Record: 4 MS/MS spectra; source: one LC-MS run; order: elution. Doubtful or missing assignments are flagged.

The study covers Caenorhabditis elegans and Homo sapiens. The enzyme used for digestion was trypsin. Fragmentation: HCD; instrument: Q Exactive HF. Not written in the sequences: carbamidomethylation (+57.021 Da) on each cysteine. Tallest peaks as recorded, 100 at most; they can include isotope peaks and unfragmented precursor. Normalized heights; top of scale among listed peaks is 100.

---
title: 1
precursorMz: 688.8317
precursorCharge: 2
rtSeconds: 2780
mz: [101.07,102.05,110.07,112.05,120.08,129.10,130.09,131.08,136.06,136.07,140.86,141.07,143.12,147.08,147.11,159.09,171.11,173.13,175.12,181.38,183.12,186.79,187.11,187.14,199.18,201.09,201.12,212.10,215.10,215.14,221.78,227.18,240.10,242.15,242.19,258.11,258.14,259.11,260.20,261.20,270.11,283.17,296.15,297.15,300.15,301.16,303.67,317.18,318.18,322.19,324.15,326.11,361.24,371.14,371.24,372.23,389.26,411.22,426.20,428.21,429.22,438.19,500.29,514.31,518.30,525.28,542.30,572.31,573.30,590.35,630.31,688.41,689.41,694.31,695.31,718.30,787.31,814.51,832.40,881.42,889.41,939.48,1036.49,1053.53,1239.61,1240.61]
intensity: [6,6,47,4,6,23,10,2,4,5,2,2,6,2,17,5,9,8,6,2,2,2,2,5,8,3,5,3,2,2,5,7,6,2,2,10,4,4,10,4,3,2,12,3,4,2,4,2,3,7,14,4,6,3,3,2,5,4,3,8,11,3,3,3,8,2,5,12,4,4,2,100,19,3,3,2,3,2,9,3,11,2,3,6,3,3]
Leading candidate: HWNSFDTQTLK
Reliability: secure, 99%
PTMs: none | Explained intensity: 33% | Neutral mass: 1375.649 Da | Residues the ladder does not order: S4-D6, T7-Q8
Matched peaks:
110.07 → immonium H
129.10 → y1-H2O
147.11 → y1
324.15 → b2
296.15 → a2
260.20 → y2
130.09 → y1-NH3
120.08 → immonium F
361.24 → y3
1053.53 → y9
101.07 → immonium Q
159.09 → immonium W
590.35 → y5
261.20 → y2 isotope
787.31 → b6
297.15 → a2 isotope
1239.61 → y10
1036.49 → y9-NH3
1240.61 → y10 isotope
438.19 → b3
939.48 → y8
242.19 → y2-H2O

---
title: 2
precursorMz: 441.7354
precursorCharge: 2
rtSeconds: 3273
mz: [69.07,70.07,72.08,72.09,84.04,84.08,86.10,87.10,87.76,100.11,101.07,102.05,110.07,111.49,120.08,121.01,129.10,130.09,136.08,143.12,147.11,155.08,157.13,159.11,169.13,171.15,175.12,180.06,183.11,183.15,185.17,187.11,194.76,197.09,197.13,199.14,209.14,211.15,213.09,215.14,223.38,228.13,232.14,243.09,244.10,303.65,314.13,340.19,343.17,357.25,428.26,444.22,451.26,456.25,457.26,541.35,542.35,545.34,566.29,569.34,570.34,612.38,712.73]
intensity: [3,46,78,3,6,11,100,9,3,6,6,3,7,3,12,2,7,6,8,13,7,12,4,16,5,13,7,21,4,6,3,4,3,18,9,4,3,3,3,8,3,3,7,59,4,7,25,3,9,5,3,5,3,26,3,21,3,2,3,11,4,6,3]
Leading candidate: SEPISPPR
Reliability: favoured, 70%
Neutral mass: 881.456 Da
Matched peaks:
86.10 → immonium L/I
70.07 → immonium P
456.25 → y4
314.13 → b3
569.34 → y5
87.10 → immonium L/I isotope
175.12 → y1
84.04 → immonium E-H2O
570.34 → y5 isotope
457.26 → y4 isotope
102.05 → immonium E
340.19 → int EPI

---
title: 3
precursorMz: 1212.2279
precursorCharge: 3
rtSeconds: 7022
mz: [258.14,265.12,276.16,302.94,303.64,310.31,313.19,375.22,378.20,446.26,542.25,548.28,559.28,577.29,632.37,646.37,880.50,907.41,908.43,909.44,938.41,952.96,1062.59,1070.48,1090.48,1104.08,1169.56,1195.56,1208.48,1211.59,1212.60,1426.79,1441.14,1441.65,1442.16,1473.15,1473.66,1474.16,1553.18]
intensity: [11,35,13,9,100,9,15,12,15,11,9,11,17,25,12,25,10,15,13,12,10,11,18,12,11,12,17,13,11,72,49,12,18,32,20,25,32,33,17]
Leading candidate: TYLQALPYFDRLDYVSMM[+15.9949]CNEQAYSLAVEK
Reliability: uncertain, 45%
Alternatives: TYLQALPYFDRLDYVSM[+15.9949]MCNEQAYSLAVEK (uncertain, 45%)
Neutral mass: 3633.662 Da
Matched peaks, assuming the first:
265.12 → b2
1474.16 → y24^2+ 2nd isotope
1473.66 → y24^2+ isotope
1473.15 → y24^2+
577.29 → b5
646.37 → y6
559.28 → b5-H2O
378.20 → b3
313.19 → int LQA
276.16 → y2
1195.56 → b10-NH3
375.22 → y3
446.26 → y4
258.14 → y2-H2O
548.28 → int RLDY
938.41 → y16^2+

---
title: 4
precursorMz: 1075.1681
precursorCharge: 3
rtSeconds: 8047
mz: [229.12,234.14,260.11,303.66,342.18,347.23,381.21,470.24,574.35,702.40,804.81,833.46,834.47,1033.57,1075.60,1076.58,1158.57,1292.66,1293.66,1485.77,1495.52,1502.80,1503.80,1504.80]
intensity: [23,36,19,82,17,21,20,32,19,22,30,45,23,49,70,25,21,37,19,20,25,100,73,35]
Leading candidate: AM[+15.9949]EGLGM[+15.9949]DEGDGEGNILPIMQSIMQNLLSK
Reliability: probable, 90%
PTMs: oxidation on M2 and oxidation on M7 | Explained intensity: 68% | Neutral mass: 3222.482 Da | Residues the ladder does not order: A1-N15, P18-I19, M20-Q21, S22-I23, N26-L27, S29-K30
Matched peaks:
1502.80 → y13
1503.80 → y13 isotope
1033.57 → y9
833.46 → y7
1292.66 → y11
234.14 → y2
1504.80 → y13 2nd isotope
470.24 → int PIMQ
1495.52 → b15
834.47 → y7 isotope
702.40 → y6
347.23 → y3
1485.77 → y13-NH3
260.11 → int MQ
1293.66 → y11 isotope
574.35 → y5
342.18 → int PIM